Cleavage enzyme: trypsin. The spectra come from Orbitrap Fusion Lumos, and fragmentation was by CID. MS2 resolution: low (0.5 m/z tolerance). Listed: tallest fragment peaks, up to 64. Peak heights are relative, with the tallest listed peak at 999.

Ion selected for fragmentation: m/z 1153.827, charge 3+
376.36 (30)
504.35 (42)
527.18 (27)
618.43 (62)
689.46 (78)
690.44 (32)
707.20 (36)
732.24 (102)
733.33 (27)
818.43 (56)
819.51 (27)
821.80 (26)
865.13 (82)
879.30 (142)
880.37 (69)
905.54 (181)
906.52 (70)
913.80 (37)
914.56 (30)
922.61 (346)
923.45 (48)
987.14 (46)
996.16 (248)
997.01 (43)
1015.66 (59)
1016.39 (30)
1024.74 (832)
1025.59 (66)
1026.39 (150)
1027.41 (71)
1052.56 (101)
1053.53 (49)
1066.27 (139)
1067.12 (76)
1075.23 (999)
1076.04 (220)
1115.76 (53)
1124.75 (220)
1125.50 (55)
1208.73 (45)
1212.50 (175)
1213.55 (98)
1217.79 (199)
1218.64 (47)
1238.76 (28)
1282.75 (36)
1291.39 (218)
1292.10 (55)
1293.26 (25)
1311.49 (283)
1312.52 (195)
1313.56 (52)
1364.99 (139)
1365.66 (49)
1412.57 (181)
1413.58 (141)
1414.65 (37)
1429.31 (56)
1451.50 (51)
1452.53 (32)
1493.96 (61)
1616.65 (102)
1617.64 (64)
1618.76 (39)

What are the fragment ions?
376.36 y1, 504.35 y2, 618.43 y3, 689.46 y4, 818.43 y5, 905.54 y6, 1052.56 y7, 1238.76 y9, 865.13 y14++, 922.61 y15++, 996.16 y16++, 1075.23 y18++, 1124.75 y19++, 1217.79 y21++, 1291.39 y22++, 1364.99 y23++, 1429.31 y24++, 732.24 b6, 879.30 b7, 1026.39 b8, 1212.50 b10, 1311.49 b11, 1412.57 b12, 1616.65 b14, 1066.27 y18-H2O++, 1451.50 b13-H2O, 1024.74 y17++ or b18++, 690.44 y4 13C, 733.33 b6 13C, 819.51 y5 13C, 880.37 b7 13C, 906.52 y6 13C, 1027.41 b8 13C, 1053.53 y7 13C, 1213.55 b10 13C, 1312.52 b11 13C, 1413.58 b12 13C, 1617.64 b14 13C

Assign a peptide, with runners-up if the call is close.
(+42.01)-MNGEEEFFDAVTGFDSDNSSGEFSEANQK(+229.16)
Chance of being right: 0.99
Alternative assignments: none in contention

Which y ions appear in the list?
y1, y2, y3, y4, y5, y6, y7, y9, y14, y15, y16, y18, y19, y21, y22, y23 and y24.

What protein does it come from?
Oxysterol-binding protein-related protein 2 (OSBPL2, Q9H1P3), residues 1 to 29.

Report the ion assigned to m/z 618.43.
At m/z 618.43 the ion is y3, which denotes the last 3 residues (NQK), charge 1+.

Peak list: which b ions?
b6, b7, b8, b10, b11, b12 and b14.